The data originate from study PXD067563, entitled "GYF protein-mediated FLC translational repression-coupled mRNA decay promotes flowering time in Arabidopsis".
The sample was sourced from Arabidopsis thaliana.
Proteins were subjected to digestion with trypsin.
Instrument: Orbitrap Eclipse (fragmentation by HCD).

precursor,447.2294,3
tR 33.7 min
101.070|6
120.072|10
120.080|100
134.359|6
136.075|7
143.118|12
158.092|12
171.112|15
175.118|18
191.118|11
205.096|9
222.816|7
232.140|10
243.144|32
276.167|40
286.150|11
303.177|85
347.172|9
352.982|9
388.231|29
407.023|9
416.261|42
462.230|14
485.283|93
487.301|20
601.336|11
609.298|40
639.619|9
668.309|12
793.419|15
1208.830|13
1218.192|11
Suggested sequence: FAQYTGANAIAGR [99%]
Modifications: none
Monoisotopic mass: 1338.6680 Da
Intensity explained: 49%
Backbone bonds with an ion: 8 of 12
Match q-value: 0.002
Fragment assignments: 101.07 immonium Q, 120.08 immonium F, 136.08 immonium Y, 158.09 y1-NH3, 175.12 y1, 191.12 a2, 232.14 y2, 286.15 y3-NH3, 303.18 y3, 347.17 b3, 416.26 y4, 487.30 y5, 601.34 y6, 668.31 b6